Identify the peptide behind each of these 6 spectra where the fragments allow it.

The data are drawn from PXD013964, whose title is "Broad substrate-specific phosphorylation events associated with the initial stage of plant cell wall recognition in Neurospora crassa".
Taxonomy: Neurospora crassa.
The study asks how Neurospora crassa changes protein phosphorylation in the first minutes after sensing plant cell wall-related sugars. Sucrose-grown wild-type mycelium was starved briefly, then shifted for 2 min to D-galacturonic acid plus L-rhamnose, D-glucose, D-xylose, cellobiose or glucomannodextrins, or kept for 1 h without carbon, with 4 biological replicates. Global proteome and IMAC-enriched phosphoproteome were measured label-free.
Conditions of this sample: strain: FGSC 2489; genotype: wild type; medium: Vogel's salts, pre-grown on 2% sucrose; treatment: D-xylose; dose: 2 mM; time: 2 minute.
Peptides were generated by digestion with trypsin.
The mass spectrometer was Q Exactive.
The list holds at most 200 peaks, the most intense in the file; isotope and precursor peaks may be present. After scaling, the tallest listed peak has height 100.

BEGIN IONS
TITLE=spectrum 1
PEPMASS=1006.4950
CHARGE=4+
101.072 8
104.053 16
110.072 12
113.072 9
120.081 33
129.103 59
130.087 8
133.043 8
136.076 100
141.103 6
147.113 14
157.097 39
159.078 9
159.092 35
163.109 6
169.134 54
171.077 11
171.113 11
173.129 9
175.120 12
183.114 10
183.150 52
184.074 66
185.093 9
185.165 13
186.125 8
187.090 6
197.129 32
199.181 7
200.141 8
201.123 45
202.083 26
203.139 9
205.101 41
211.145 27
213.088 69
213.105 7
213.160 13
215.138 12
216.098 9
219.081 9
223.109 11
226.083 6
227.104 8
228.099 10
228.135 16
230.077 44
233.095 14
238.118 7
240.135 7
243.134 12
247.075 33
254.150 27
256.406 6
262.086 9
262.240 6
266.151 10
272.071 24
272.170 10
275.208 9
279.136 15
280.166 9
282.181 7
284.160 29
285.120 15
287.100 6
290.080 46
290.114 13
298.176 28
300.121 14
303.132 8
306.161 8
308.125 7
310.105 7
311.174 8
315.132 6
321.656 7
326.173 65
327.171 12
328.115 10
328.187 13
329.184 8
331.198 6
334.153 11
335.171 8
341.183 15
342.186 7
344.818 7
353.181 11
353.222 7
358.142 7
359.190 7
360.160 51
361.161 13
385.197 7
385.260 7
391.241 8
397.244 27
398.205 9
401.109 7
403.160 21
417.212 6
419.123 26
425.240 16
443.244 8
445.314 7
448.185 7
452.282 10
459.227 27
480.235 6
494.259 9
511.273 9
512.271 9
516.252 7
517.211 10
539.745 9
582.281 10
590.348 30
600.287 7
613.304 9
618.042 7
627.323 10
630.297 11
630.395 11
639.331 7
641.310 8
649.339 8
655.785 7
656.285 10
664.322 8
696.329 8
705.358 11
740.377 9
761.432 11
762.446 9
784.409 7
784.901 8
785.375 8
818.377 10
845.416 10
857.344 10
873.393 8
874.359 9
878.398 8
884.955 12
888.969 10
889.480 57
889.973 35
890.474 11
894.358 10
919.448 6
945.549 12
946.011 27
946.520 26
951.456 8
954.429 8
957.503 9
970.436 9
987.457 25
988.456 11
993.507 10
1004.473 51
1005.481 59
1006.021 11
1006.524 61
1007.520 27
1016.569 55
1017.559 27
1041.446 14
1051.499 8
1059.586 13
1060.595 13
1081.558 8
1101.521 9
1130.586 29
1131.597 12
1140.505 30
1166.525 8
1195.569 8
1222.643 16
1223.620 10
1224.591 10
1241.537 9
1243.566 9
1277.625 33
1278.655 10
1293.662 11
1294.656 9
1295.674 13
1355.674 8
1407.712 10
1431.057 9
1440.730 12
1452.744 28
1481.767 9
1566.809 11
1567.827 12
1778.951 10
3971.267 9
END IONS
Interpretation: NDGNPATHSFVTSPDLVVAMSIAGSLYFNPLTDSLKDK picked at isotope +1
Confidence: 85%
Could also be: anything else (15%)
Measured neutral mass: 4021.951 Da (M+1 peak)
Peak identities:
ion	m/z
imm(M)	104.05
imm(H)	110.07
imm(F)	120.08
y1-H2O	129.10
y1-NH3	130.09
imm(Y)	136.08
y1	147.11
a2	202.08
AGS internal	216.10
b2	230.08
b3	287.10
AMS internal	290.11
DLV internal	328.19
PDLV internal	425.24
y5	590.35
y11++	639.33
b13-H2O++	655.79
b13-NH3++	656.29
b16-H2O++	818.38
y16++	884.96
b9	894.36
y9	1016.57
b10	1041.45
y10	1130.59
y10 iso1	1131.60
b11	1140.51
b12	1241.54
y12	1440.73

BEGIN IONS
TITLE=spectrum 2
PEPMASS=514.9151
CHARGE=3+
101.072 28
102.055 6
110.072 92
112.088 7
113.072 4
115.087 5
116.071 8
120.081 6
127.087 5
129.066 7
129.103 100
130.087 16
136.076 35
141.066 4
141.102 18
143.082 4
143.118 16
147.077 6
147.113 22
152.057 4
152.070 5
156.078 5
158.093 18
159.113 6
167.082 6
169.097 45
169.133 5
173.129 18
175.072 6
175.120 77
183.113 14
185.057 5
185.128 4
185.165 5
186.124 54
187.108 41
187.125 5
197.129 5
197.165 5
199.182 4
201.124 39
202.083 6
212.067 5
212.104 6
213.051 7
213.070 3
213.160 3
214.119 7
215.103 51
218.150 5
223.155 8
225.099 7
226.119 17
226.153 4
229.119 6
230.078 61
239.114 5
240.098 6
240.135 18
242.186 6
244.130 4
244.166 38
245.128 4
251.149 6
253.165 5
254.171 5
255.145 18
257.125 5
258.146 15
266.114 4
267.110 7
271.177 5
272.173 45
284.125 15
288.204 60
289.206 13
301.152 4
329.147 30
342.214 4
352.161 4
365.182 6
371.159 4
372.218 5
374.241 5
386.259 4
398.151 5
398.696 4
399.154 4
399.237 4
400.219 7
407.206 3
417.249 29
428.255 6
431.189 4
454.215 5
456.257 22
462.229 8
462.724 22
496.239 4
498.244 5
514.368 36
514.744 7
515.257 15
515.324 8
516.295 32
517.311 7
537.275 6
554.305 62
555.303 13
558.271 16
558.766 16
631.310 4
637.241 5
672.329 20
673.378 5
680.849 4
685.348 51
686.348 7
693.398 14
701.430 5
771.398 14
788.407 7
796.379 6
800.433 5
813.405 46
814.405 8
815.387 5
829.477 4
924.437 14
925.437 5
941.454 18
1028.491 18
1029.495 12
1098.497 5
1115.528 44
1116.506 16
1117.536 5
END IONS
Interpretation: VDNVSSQQMHEIR
Confidence: 99%
Measured neutral mass: 1541.723 Da
Peak identities:
ion	m/z
imm(Q)	101.07
imm(E)	102.06
imm(H)	110.07
imm(R-NH3)	112.09
SS-CO internal	147.08
y1-NH3	158.09
SS internal	175.07
y1	175.12
NV-CO internal	186.12
a2	187.11
NV-CO internal iso1	187.13
DN-CO internal	202.08
NV internal	214.12
b2	215.10
DN internal	230.08
HE-CO internal	239.11
QQ internal	257.13
HE internal	267.11
y2-NH3	271.18
y2	288.20
y2 iso1	289.21
a3	301.15
b3	329.15
MHE internal	398.15
y6-NH3++	398.70
y3-H2O	399.24
y3-NH3	400.22
y6++	407.21
y3	417.25
SSQQ internal	431.19
y7-H2O++	462.23
y7-NH3++	462.72
y4-NH3	537.28
y4	554.31
y4 iso1	555.30
y9++	558.27
y5	685.35
y5 iso1	686.35
y6-NH3	796.38
y6	813.41
y6 iso1	814.41
y7-NH3	924.44
y7-NH3 iso1	925.44
y7	941.45
y8	1028.49
y8 iso1	1029.50
y9-NH3	1098.50
y9	1115.53

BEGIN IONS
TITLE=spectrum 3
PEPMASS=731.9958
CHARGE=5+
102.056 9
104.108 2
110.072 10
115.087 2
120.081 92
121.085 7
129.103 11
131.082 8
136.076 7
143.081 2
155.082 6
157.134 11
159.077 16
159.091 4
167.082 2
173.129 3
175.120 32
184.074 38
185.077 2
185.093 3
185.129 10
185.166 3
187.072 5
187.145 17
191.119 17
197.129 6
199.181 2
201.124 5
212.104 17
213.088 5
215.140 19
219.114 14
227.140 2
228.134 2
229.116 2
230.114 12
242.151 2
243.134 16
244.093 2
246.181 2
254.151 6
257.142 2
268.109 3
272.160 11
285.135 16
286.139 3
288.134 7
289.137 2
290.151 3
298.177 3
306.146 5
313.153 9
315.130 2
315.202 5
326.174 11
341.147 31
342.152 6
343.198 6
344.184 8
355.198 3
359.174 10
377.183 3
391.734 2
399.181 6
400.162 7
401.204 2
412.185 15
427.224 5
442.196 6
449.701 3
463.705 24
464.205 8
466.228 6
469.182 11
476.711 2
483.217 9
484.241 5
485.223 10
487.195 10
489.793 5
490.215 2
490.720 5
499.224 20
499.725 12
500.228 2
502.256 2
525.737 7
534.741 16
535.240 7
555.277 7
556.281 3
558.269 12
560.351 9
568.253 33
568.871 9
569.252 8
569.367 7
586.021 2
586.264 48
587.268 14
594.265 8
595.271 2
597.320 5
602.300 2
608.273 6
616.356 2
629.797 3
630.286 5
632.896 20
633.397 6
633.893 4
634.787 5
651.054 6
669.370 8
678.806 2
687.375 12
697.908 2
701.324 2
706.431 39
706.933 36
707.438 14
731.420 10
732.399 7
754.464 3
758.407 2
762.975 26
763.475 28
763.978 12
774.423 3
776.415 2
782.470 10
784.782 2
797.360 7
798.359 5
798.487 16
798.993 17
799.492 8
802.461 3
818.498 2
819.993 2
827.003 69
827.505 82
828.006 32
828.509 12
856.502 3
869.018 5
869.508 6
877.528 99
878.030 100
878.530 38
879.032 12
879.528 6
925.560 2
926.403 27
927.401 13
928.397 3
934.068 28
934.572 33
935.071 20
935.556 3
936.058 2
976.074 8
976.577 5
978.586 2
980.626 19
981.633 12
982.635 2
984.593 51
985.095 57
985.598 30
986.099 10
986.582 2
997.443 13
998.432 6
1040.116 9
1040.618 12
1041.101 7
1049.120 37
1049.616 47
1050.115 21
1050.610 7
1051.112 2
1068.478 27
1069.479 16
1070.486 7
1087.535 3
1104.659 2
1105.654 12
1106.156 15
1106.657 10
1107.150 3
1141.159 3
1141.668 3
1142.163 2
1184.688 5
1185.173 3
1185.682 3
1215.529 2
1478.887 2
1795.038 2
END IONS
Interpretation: FHDSVPGGEAAFASALETLTGALFQRPPLISAVKR picked at isotope +2
Confidence: 99%
Measured neutral mass: 3654.943 Da (M+2 peak)
Peak identities:
ion	m/z
imm(E)	102.06
imm(H)	110.07
AA-CO internal	115.09
imm(F)	120.08
imm(F) iso1	121.09
AS-CO internal	131.08
AA internal	143.08
PG internal	155.08
AL-CO internal	157.13
AS internal	159.08
IS-CO internal	173.13
y1	175.12
AL internal	185.13
GE internal	187.07
TL-CO internal	187.15
AF-CO internal	191.12
VP internal	197.13
IS internal	201.12
PGG internal	212.10
TL internal	215.14
AF internal	219.11
ASA internal	230.11
GAL internal	242.15
LE internal	243.13
GGE internal	244.09
VPG internal	254.15
a2	257.14
SAL internal	272.16
b2	285.14
b2 iso1	286.14
FAS-H2O internal	288.13
FAS-H2O internal iso1	289.14
AAF internal	290.15
FAS internal	306.15
GGEA internal	315.13
LET-H2O internal	326.17
PGGE internal	341.15
PGGE internal iso1	342.15
ASAL internal	343.20
LET internal	344.18
AFAS internal	377.18
b8++	399.18
b3	400.16
SALE internal	401.20
PGGEA internal	412.19
b9++	463.71
b9++ iso1	464.21
b4-H2O	469.18
PGGEAA internal	483.22
b4	487.20
b10-H2O++	490.22
b10-H2O++ iso1	490.72
b10++	499.22
b10++ iso1	499.73
b10++ iso2	500.23
b11-H2O++	525.74
b11++	534.74
b11++ iso1	535.24
a5	558.27
y5	560.35
b5-H2O	568.25
y10++	568.87
b5-H2O iso1	569.25
b5	586.26
b5 iso1	587.27
b12++	608.27
y11++	632.90
y11++ iso1	633.40
y11++ iso2	633.89
b13-H2O++	634.79
y12++	706.43
y12++ iso1	706.93
y12++ iso2	707.44
y13-NH3++	754.46
y13++	762.98
y13++ iso1	763.48
y13++ iso2	763.98
b8	797.36
b8 iso1	798.36
y14++	798.49
y14++ iso1	798.99
y14++ iso2	799.49
y15-NH3++	818.50
y15++	827.00
y15++ iso1	827.51
y15++ iso2	828.01
y15++ iso3	828.51
y16-NH3++	869.02
y16++	877.53
y16++ iso1	878.03
y16++ iso2	878.53
y16++ iso3	879.03
y17-NH3++	925.56
b9	926.40
b9 iso1	927.40
b9 iso2	928.40
y17++	934.07
y17++ iso1	934.57
y17++ iso2	935.07
y18-NH3++	976.07
y18-NH3++ iso1	976.58
y9	980.63
y9 iso1	981.63
y9 iso2	982.64
y18++	984.59
y18++ iso1	985.10
y18++ iso2	985.60
y18++ iso3	986.10
b10	997.44
y19-H2O++	1040.12
y19-H2O++ iso1	1040.62
y19++	1049.12
y19++ iso1	1049.62
y19++ iso2	1050.12
y19++ iso3	1050.61
b11	1068.48
b11 iso1	1069.48
b11 iso2	1070.49
y20++	1105.65
y20++ iso1	1106.16
y20++ iso2	1106.66
y20++ iso3	1107.15
y22++	1184.69

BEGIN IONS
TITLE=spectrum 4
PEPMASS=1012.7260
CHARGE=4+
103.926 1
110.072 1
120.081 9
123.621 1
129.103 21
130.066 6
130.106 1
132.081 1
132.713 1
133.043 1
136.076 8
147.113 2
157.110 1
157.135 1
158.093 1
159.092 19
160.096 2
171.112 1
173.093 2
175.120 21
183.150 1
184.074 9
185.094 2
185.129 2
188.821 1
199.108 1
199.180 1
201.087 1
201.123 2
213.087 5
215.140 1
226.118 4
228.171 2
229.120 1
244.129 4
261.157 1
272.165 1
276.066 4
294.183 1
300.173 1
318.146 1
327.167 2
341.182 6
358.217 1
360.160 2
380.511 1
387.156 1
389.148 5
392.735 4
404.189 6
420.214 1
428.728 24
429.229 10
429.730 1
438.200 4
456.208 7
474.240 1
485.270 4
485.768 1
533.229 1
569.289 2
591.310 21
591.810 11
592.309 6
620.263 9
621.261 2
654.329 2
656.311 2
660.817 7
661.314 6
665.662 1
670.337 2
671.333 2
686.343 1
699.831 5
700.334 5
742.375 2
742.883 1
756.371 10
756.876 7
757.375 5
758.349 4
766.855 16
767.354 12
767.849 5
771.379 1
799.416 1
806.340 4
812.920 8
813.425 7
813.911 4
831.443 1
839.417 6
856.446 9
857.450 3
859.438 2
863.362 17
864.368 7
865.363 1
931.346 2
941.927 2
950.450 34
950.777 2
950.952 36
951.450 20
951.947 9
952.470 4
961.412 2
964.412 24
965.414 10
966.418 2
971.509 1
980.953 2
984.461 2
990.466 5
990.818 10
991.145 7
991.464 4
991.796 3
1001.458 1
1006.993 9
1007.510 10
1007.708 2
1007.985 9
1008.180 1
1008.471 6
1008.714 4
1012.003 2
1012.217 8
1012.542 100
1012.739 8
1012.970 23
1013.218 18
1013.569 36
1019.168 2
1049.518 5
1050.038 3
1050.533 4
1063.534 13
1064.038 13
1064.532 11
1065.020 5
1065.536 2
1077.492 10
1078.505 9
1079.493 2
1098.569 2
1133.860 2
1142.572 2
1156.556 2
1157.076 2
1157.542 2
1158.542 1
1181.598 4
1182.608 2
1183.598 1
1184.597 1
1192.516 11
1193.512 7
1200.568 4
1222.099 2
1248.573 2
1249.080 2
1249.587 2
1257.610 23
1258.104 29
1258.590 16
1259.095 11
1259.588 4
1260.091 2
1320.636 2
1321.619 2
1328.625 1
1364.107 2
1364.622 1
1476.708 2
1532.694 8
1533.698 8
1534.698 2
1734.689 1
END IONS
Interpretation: RVMRPTDIPDC[+57.0215]GLLC[+57.0215]DLLWSDPDKDITGWSENDR picked at isotope +2
Confidence: 99%
Measured neutral mass: 4046.875 Da (M+2 peak)
Peak identities:
ion	m/z
b2-NH3++	120.08
imm(C(cam))	133.04
y1-H2O	157.11
y1-NH3	158.09
imm(W)	159.09
imm(W) iso1	160.10
GL internal	171.11
y1	175.12
PD-CO internal	185.09
PT internal	199.11
DI-CO internal	201.12
PD internal	213.09
IT internal	215.14
DI internal	229.12
DK internal	244.13
b4++	272.17
DC[+57.0215] internal	276.07
LW internal	300.17
PDK internal	341.18
y3-NH3	387.16
LC[+57.0215]D internal	389.15
y3	404.19
b7-NH3++	420.21
b7++	428.73
b7++ iso1	429.23
b7++ iso2	429.73
DPDK internal	456.21
b8++	485.27
b8++ iso1	485.77
y4	533.23
PDKDI internal	569.29
b10++	591.31
b10++ iso1	591.81
b10++ iso2	592.31
y5	620.26
y5 iso1	621.26
PDC[+57.0215]GLL internal	656.31
y11++	660.82
y11++ iso1	661.31
PDKDIT internal	670.34
b12++	699.83
b12++ iso1	700.33
b13++	756.37
b13++ iso1	756.88
b13++ iso2	757.38
y13-NH3++	758.35
y13++	766.86
y13++ iso1	767.35
y13++ iso2	767.85
b19+++	771.38
y6	806.34
b14++	812.92
b14++ iso1	813.43
b7-NH3	839.42
b7	856.45
b7 iso1	857.45
y7	863.36
y7 iso1	864.37
b16-NH3++	941.93
b16++	950.45
b16++ iso1	950.95
b16++ iso2	951.45
b16++ iso3	951.95
y8	964.41
y8 iso1	965.41
y8 iso2	966.42
b25+++	990.47
b17++	1006.99
precursor-H2O++++	1007.71
y17-H2O++	1008.47
b18++	1063.53
b18++ iso1	1064.04
b18++ iso2	1064.53
y18-H2O++	1065.02
y9	1077.49
b19++	1156.56
b10	1181.60
b10 iso1	1182.61
y10	1192.52
y10 iso1	1193.51
b21-H2O++	1248.57
b21-H2O++ iso1	1249.08
b21-H2O++ iso2	1249.59
b21++	1257.61
b21++ iso1	1258.10
y11	1320.64
b25-NH3++	1476.71
y13	1532.69
y13 iso1	1533.70
y13 iso2	1534.70

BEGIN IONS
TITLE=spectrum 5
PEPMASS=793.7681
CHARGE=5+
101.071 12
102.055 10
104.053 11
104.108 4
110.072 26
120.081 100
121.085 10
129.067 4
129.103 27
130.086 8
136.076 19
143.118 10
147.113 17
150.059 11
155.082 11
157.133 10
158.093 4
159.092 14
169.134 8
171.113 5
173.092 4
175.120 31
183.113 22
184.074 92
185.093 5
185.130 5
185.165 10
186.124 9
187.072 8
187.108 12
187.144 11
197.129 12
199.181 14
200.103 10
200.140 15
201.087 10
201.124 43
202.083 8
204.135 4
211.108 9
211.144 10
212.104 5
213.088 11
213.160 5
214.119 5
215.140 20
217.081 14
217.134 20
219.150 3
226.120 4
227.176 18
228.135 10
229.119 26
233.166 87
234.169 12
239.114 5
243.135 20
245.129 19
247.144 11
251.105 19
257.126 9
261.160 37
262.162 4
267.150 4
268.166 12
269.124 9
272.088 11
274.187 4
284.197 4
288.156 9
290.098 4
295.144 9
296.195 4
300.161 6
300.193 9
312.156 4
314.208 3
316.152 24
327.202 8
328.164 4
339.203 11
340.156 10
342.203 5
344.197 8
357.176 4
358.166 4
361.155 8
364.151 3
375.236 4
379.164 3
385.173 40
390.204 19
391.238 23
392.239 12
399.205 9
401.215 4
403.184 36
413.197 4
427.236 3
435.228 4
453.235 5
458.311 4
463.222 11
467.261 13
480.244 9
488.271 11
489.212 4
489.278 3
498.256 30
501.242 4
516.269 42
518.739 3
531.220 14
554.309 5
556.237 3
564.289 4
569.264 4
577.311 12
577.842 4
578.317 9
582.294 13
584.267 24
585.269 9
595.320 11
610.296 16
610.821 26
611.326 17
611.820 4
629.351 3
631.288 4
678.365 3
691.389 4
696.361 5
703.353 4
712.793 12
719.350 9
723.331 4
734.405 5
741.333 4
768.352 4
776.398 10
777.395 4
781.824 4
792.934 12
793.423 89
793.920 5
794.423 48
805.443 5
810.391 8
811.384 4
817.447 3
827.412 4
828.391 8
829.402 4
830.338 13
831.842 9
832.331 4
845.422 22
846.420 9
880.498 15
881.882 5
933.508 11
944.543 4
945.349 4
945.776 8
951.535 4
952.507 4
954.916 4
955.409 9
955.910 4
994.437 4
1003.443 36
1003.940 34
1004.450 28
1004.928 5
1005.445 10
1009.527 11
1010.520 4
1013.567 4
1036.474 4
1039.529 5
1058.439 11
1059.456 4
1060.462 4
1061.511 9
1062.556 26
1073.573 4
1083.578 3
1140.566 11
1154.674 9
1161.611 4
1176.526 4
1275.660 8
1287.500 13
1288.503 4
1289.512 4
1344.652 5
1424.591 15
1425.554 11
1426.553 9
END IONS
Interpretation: FIEVETPM[+15.9949]MHAIAGGATALPFVTHHNDLDMDMFMR picked at isotope +3
Confidence: 50%
Could also be: FIEVETPMM[+15.9949]HAIAGGATALPFVTHHNDLDMDMFMR picked at isotope +3 (40%)
Localization is not certain.
Measured neutral mass: 3963.804 Da (M+3 peak)
Peak identities for the leading candidate:
ion	m/z
imm(E)	102.06
imm(M)	104.05
imm(H)	110.07
imm(F)	120.08
imm(F) iso1	121.09
y1-NH3	158.09
y1	175.12
a2	233.17
a2 iso1	234.17
AGGA internal	257.13
b2	261.16
b2 iso1	262.16
IEV internal	342.20
PFV internal	344.20
b3	390.20
y3	453.24
y4	584.27
y4 iso1	585.27
y11++	712.79
b6	719.35
y6	830.34
y13++	831.84
y7	945.35
y15++	954.92
y16-H2O++	994.44
y16++	1003.44
y16++ iso1	1003.94
y16++ iso2	1004.45
y8	1058.44
y10	1287.50
y10 iso1	1288.50
y10 iso2	1289.51
y11	1424.59

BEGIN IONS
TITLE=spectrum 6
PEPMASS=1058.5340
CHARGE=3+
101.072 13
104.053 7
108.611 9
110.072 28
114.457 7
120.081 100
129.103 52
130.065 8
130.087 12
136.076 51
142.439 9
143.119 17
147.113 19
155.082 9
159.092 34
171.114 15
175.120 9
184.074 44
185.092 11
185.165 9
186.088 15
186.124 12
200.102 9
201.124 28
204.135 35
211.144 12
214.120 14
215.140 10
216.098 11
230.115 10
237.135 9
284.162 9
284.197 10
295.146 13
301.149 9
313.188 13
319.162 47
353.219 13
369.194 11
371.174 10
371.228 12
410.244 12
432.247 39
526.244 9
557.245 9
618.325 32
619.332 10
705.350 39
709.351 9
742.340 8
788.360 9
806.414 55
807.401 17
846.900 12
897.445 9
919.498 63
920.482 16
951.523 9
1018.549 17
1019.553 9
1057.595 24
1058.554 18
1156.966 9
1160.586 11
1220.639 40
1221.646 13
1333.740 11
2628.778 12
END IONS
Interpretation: GLLSMANAGKDTNGSQFFITTVITSWLDGK picked at isotope +1
Confidence: 50%
Could also be: GLLSMANAGKDTN[+0.9840]GSQFFITTVITSWLDGK (35%); GLLSMAN[+0.9840]AGKDTNGSQFFITTVITSWLDGK (10%)
Either deamidation, or the instrument picked a heavier isotope.
Measured neutral mass: 3172.580 Da (M+1 peak)
Peak identities for the leading candidate:
ion	m/z
imm(Q)	101.07
imm(M)	104.05
imm(F)	120.08
y1-H2O	129.10
y1-NH3	130.09
a2	143.12
y1	147.11
imm(W)	159.09
b2	171.11
AN internal	186.09
y2-H2O	186.12
LS internal	201.12
y2	204.14
IT internal	215.14
TN internal	216.10
b3	284.20
FF internal	295.15
y3-H2O	301.15
y3	319.16
b4-H2O	353.22
b4	371.23
y4	432.25
y5	618.33
y5 iso1	619.33
y6	705.35
b15++	709.35
y7	806.41
b17++	846.90
y8	919.50
y9	1018.55
y9 iso1	1019.55
y11	1220.64
y11 iso1	1221.65
y12	1333.74